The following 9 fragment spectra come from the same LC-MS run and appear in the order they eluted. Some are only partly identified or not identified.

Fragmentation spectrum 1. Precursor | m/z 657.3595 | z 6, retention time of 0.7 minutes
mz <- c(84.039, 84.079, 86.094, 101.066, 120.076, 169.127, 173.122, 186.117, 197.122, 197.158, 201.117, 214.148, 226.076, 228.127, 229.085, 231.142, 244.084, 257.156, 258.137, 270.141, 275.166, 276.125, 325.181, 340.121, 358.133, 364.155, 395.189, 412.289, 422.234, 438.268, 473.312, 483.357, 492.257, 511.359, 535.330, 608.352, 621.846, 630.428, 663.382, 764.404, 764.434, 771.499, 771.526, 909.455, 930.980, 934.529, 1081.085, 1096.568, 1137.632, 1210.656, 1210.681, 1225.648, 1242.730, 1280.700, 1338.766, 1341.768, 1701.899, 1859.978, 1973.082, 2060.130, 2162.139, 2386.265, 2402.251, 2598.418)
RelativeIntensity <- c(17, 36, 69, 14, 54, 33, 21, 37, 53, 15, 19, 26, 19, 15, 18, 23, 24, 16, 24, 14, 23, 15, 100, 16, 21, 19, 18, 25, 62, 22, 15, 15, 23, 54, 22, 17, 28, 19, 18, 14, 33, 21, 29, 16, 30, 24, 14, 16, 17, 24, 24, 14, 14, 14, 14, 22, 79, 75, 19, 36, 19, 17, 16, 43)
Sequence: [+57.0215]-KLIVFLNENNVPVQLTSISAPEHKFEGLTQIFQK [0.45]; K[+57.0215]LIVFLNENNVPVQLTSISAPEHKFEGLTQIFQK [0.20]
The doubt is over which residue is modified.
Explained peaks (first sequence):
m/z 422.234: y3
m/z 535.330: y4
m/z 663.382: y5
m/z 764.434: y6
m/z 934.529: y8
m/z 1210.656: y10
m/z 1338.766: y11
m/z 1701.899: y14
m/z 1859.978: y16
m/z 1973.082: y17
m/z 2060.130: y18
m/z 1081.085: y19²⁺
m/z 1137.632: y20²⁺
m/z 2402.251: y21
m/z 2598.418: y23
m/z 412.289: b3
m/z 511.359: b4
m/z 771.526: b6
m/z 621.846: b10²⁺
m/z 1341.768: b11
m/z 1225.648: b10-NH3
m/z 473.312: int LIVF
m/z 492.257: int PEHK
m/z 86.094: imm L/I

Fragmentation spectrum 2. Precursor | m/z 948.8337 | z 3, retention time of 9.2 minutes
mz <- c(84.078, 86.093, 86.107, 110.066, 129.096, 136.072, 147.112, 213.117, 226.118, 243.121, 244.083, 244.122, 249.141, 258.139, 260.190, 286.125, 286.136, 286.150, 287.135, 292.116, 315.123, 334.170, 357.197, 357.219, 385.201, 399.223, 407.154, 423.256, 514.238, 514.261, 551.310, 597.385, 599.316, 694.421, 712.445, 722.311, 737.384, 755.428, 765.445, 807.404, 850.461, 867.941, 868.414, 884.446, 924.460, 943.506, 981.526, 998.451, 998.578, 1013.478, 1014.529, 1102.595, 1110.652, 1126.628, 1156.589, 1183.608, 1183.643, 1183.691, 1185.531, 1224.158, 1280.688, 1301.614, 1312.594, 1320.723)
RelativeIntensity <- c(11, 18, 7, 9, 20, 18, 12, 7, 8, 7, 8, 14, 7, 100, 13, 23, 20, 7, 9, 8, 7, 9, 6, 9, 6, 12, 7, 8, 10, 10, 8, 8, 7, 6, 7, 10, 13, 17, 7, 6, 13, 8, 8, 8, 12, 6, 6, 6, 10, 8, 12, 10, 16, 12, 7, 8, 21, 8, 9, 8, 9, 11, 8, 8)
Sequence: unassigned

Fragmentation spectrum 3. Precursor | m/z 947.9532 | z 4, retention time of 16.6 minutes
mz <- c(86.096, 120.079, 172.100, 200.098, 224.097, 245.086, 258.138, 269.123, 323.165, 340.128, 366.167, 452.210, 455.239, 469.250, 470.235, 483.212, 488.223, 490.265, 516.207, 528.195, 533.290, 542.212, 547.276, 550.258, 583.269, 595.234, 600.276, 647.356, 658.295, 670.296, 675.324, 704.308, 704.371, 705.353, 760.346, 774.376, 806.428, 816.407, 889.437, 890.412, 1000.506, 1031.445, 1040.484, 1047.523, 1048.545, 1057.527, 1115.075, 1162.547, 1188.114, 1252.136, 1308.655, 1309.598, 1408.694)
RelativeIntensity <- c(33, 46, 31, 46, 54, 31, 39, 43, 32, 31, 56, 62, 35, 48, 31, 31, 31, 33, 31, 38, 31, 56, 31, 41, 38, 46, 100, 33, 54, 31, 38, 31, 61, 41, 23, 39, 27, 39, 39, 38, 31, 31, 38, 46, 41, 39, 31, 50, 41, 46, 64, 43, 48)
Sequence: QASVTMGPSGNGGAAGAFLDAALAQHVFN[+0.9840]SANAGNDLSAK [0.85]
Bonds covered: 12 of 39; Species: Helicobacter pylori; Order not shown by the fragments: Q1-G7, P8-A15, G16-A17, F18-D20, A21-H26, S30-A31, N32-A33, D36-K40
Explained peaks:
m/z 533.290: y5
m/z 647.356: y6
m/z 704.371: y7
m/z 889.437: y9
m/z 1047.523: y11
m/z 1162.547: y12
m/z 1309.598: y13
m/z 1408.694: y14
m/z 1000.506: y20²⁺
m/z 1188.114: y23²⁺
m/z 1252.136: y25²⁺
m/z 675.324: b7
m/z 269.123: b3-H2O
m/z 469.250: b5-H2O
m/z 470.235: b5-NH3
m/z 658.295: b7-NH3
m/z 86.096: imm L/I
m/z 120.079: imm F

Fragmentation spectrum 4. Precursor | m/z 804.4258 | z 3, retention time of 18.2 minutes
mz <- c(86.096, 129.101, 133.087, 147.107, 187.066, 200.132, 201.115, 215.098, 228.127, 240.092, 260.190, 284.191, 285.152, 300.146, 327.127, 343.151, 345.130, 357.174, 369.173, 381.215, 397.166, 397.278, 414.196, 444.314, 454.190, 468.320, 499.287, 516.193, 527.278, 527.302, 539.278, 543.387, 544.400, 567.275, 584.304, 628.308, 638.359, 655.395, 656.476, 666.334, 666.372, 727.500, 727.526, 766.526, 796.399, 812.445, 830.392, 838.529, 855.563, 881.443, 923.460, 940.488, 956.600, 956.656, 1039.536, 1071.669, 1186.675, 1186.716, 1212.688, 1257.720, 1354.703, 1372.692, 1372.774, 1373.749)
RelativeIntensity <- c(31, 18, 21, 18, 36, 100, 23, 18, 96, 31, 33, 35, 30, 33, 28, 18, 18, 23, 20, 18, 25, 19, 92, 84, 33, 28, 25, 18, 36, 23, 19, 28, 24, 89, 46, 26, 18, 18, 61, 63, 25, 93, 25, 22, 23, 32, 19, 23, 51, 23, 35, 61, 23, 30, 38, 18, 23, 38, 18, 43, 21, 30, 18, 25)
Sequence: [+57.0215]-GLGEIGVEQVDADDTQALVALIK [0.70]
Explained peaks:
m/z 444.314: y4
m/z 543.387: y5
m/z 656.476: y6
m/z 727.500: y7
m/z 855.563: y8
m/z 956.600: y9
m/z 1186.675: y11
m/z 1257.720: y12
m/z 285.152: b3
m/z 414.196: b4
m/z 527.278: b5
m/z 584.304: b6
m/z 940.488: b9
m/z 1039.536: b10
m/z 129.101: y1-H2O
m/z 838.529: y8-NH3
m/z 1354.703: y13-H2O
m/z 923.460: b9-NH3
m/z 499.287: a5
m/z 357.174: int VEQ
m/z 397.278: int LVAL
m/z 86.096: imm L/I

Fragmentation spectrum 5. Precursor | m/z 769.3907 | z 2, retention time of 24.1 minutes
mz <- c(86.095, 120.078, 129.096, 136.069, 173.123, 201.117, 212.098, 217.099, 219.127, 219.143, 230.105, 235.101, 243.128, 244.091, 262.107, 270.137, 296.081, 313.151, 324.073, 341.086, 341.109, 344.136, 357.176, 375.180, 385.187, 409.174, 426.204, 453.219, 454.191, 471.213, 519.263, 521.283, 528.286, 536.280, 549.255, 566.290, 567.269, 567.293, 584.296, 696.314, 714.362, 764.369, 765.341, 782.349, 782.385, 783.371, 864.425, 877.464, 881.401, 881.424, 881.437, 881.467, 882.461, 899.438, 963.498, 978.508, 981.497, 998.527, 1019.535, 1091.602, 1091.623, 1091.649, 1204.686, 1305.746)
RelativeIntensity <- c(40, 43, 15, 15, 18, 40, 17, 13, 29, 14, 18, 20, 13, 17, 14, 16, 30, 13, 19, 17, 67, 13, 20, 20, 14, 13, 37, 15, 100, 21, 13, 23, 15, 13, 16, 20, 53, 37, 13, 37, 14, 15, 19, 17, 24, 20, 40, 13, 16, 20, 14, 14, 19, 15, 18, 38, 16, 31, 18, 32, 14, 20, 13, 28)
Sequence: QGD[+57.0215]IIESVVFSSSL [0.25]; [+57.0215]-QGDIIESVVFSSSL [0.05]
The doubt is over which residue is modified.
Explained peaks (first sequence):
m/z 471.213: b4
m/z 584.296: b5
m/z 899.438: b8
m/z 998.527: b9
m/z 341.109: b3-NH3
m/z 454.191: b4-NH3
m/z 566.290: b5-H2O
m/z 567.269: b5-NH3
m/z 696.314: b6-NH3
m/z 881.437: b8-H2O
m/z 981.497: b9-NH3
m/z 409.174: int FSSS
m/z 86.095: imm L/I

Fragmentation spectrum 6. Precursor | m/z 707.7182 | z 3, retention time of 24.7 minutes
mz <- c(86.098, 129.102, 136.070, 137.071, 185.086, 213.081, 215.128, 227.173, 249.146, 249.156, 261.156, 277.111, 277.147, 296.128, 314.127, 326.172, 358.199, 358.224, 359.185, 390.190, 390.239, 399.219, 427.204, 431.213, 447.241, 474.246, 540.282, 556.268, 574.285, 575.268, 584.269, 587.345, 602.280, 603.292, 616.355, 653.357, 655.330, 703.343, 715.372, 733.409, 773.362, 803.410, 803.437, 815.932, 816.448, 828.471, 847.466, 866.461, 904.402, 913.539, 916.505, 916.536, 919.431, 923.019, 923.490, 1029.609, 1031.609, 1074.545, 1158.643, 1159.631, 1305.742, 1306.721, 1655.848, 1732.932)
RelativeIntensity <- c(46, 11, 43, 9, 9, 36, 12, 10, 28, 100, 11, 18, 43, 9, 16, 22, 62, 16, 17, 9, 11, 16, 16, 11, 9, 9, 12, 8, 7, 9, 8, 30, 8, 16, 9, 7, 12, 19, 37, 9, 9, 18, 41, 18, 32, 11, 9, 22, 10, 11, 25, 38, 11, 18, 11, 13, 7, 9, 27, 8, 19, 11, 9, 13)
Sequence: YILTPDIFEILSETK[+57.0215]PGK [0.50]; YILTPDIFEILSETKPGK[+57.0215] [0.10]
The doubt is over which residue is modified.
Explained peaks (first sequence):
m/z 587.345: y5
m/z 803.437: y7
m/z 916.505: y8
m/z 1029.609: y9
m/z 1158.643: y10
m/z 653.357: y11²⁺
m/z 815.932: y14²⁺
m/z 866.461: y15²⁺
m/z 923.019: y16²⁺
m/z 390.239: b3
m/z 816.448: b7
m/z 129.102: y1-H2O
m/z 1074.545: b9-H2O
m/z 249.156: a2
m/z 326.172: int PDI
m/z 431.213: int LSET
m/z 602.280: int PDIFE
m/z 715.372: int PDIFEI
m/z 86.098: imm L/I

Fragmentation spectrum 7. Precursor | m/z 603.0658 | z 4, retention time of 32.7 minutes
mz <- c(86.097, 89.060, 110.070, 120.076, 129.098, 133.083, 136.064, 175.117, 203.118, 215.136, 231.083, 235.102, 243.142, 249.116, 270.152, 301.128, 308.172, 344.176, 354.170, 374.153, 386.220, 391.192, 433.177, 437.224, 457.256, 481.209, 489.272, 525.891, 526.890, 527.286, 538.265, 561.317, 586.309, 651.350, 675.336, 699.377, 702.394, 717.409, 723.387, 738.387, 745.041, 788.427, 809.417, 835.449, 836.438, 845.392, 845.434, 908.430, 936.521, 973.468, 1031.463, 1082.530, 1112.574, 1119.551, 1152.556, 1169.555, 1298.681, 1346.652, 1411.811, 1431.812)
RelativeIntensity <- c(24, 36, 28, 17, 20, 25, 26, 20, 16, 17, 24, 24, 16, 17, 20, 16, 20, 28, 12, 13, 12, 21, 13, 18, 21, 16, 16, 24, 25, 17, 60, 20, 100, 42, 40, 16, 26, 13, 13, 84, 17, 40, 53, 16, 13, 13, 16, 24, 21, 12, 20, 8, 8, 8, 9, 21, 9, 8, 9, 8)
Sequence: [+57.0215]-GKTELIHYIKSC[+57.0215]LASLFTDR [0.25]; GKTE[+57.0215]LIHYIKSC[+57.0215]LASLFTDR [0.15]; GKTELIH[+57.0215]YIKSC[+57.0215]LASLFTDR [0.15]; GK[+57.0215]TELIHYIKSC[+57.0215]LASLFTDR [0.10]
The doubt is over which residue is modified.
Explained peaks (first sequence):
m/z 175.117: y1
m/z 391.192: y3
m/z 538.265: y4
m/z 651.350: y5
m/z 738.387: y6
m/z 809.417: y7
m/z 1082.530: y9
m/z 1169.555: y10
m/z 243.142: b2
m/z 586.309: b5
m/z 836.438: b14²⁺
m/z 936.521: b16²⁺
m/z 1152.556: y10-NH3
m/z 86.097: imm L/I
m/z 110.070: imm H

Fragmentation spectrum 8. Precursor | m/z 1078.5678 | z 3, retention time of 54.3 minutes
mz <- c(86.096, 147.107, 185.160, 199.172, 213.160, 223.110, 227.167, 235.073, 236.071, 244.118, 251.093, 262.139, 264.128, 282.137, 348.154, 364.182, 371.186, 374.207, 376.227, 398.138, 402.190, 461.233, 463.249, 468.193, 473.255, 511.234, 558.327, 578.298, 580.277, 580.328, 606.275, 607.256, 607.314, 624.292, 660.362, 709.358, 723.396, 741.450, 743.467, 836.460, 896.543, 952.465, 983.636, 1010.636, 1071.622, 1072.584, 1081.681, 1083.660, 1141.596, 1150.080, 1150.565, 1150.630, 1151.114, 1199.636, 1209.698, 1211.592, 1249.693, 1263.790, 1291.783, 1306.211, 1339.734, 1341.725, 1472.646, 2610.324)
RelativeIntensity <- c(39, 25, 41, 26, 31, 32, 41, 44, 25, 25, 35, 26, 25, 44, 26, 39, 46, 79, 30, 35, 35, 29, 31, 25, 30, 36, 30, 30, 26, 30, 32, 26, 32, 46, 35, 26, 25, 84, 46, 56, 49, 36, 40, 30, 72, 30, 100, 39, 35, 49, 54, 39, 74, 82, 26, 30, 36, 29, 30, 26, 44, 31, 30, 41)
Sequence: none found

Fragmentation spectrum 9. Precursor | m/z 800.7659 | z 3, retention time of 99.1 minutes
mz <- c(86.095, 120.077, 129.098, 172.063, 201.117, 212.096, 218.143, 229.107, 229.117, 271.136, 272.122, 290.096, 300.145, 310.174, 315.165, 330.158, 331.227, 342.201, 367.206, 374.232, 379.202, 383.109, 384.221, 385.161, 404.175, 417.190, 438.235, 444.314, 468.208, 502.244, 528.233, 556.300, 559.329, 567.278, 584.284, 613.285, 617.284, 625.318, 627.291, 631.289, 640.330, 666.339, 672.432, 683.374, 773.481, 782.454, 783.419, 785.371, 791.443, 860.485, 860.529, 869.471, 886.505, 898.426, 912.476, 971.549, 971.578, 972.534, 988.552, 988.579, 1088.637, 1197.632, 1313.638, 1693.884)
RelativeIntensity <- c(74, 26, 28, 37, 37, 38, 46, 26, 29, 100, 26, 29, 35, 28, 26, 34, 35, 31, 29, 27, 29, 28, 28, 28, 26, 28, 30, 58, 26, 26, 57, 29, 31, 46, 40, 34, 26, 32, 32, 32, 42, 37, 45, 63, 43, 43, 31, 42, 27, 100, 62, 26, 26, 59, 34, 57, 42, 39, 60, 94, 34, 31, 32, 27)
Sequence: NGVLAEVVESSDLVQ[+0.9840]SAIDLIVK at M+1 [0.20]; NGVLAEVVESSDLVQSAIDLIVK at M+2 [0.15]; N[+0.9840]GVLAEVVESSDLVQSAIDLIVK at M+1 [0.10]
Either deamidation, or the instrument picked a heavier isotope.
Explained peaks (first sequence):
m/z 271.136: b3
m/z 384.221: b4
m/z 683.374: b7
m/z 782.454: b8
m/z 1313.638: b13
m/z 438.235: b5-NH3
m/z 567.278: b6-NH3
m/z 666.339: b7-NH3
m/z 86.095: imm L/I

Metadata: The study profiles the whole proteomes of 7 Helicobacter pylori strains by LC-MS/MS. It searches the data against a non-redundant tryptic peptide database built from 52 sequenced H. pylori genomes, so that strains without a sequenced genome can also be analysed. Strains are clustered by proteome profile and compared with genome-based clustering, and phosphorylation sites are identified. Sample details: organism: Helicobacter pylori. Digestion was done with trypsin.